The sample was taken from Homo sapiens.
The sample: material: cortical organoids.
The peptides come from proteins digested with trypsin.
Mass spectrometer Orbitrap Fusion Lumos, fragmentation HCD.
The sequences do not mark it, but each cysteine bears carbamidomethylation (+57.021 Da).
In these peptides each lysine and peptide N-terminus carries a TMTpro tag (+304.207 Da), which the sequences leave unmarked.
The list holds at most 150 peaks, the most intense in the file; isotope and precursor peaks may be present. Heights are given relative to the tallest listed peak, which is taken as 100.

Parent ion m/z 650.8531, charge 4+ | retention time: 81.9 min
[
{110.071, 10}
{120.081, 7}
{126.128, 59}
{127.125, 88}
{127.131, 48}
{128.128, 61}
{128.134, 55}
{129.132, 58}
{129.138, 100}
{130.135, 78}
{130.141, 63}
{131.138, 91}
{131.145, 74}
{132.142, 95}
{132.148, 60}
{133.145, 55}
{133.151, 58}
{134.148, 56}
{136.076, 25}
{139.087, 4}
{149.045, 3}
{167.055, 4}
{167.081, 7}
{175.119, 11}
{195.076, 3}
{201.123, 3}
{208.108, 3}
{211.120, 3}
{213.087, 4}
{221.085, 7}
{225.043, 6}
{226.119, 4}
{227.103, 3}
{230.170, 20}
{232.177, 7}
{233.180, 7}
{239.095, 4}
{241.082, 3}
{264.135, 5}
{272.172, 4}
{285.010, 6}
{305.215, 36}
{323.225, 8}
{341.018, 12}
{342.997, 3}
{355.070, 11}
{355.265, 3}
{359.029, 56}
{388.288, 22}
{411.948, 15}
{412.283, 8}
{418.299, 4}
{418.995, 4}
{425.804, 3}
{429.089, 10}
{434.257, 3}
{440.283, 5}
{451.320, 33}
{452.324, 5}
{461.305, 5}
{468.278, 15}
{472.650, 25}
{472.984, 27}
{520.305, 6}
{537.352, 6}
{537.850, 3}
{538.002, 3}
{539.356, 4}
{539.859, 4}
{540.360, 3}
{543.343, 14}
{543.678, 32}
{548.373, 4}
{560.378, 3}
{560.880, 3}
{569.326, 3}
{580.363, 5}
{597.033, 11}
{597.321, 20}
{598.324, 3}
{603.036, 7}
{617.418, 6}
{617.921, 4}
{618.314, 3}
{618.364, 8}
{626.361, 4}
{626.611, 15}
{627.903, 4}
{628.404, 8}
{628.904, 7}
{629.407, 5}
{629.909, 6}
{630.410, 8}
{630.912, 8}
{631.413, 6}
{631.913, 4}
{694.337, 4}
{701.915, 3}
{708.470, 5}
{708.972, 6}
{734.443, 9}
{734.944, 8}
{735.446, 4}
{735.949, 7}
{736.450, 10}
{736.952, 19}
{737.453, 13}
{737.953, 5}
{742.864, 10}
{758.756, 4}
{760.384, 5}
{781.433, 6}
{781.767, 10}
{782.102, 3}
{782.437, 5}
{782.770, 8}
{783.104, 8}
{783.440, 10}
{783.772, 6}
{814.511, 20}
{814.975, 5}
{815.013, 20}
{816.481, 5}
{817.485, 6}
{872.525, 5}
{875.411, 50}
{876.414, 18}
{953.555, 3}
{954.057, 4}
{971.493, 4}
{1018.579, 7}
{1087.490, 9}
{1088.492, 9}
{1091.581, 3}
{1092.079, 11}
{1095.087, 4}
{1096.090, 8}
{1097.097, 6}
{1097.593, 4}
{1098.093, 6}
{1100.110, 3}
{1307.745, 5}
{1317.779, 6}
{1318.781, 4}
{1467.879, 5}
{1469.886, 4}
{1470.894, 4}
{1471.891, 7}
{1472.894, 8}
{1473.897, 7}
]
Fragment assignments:
451.320: y1 +K
617.418: y5(2+)
411.948: y5(3+)
814.975: y8(2+) +DIS(+79.97)
468.278: b1 +Y
597.321: b2 +E
760.384: b3 +Y
875.411: b4 +D
1087.490: b6 +PD
560.378: y4-NH3(2+)
708.470: y7-H3PO4(2+)
814.511: y9-H3PO4(2+)
953.555: y11-H3PO4(2+)
440.283: a1
569.326: a2
626.361: prec-H3PO4(4+)
136.076: imm. Y
305.215: tag ion
126.128: reporter
127.125: reporter
127.131: reporter
128.128: reporter
128.134: reporter
129.132: reporter
129.138: reporter
130.135: reporter
130.141: reporter
131.138: reporter
131.145: reporter
132.142: reporter
132.148: reporter
133.145: reporter
133.151: reporter
134.148: reporter
412.283: y5(3+) 13C
452.324: y1 13C
560.880: y4-NH3(2+) 13C
598.324: b2 13C
617.921: y5(2+) 13C
708.972: y7-H3PO4(2+) 13C
815.013: y9-H3PO4(2+) 13C
876.414: b4 13C
954.057: y11-H3PO4(2+) 13C
1088.492: b6 13C
Hits:
- YEYDPDIS(+79.97)PPRKK, near certain, 99%
Molecular formula: C97[13C]21H186N21[15N]6O35P | Mass error: -1.4 ppm | Bond coverage: 8 of 12 | Observed mass: 2599.383 Da